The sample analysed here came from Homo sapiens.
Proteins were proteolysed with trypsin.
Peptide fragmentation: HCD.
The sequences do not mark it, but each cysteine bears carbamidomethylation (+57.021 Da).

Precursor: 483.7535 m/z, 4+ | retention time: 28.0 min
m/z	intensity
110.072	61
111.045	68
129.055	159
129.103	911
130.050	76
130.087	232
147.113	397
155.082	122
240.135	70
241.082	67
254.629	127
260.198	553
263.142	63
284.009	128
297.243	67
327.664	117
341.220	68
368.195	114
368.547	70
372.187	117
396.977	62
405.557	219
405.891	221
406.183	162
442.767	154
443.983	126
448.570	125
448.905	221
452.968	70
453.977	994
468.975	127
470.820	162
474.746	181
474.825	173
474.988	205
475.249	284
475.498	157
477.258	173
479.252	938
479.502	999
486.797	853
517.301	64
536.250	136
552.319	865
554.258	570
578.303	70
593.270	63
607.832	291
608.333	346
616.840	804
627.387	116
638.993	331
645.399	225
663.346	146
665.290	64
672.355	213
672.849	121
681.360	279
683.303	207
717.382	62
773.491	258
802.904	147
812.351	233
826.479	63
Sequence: QAKGDAEEMAQKKQEIK
P(correct): 99%
Competing matches: nothing close
Molecular formula: C80H138N24O29S | Theoretical neutral mass: 1930.9782 Da | Source protein: Band 4.1-like protein 2 (EPB41L2, O43491) | Location: 124-140 | Species: Homo sapiens | Neutral mass: 1930.985 Da
Annotation:
* 129.103 = y1-18
* 130.087 = y1-17
* 147.113 = y1
* 260.198 = y2
* 368.195 = b4-17
* 368.547 = y9^3+
* 372.187 = int. AKGD
* 406.183 = b8-18^2+
* 442.767 = y7-17^2+
* 479.252 = parent-18^4+
* 479.502 = parent-17^4+
* 486.797 = y8^2+
* 517.301 = y4
* 552.319 = y9^2+
* 554.258 = b6-17
* 578.303 = y15^3+
* 607.832 = y10-18^2+
* 608.333 = y10-18^2+ isotope
* 616.840 = y10^2+
* 627.387 = y5-18
* 645.399 = y5
* 672.355 = y11-18^2+
* 672.849 = y11-17^2+
* 681.360 = y11^2+
* 683.303 = b7-17
* 773.491 = y6
* 802.904 = y14^2+
* 812.351 = b8-17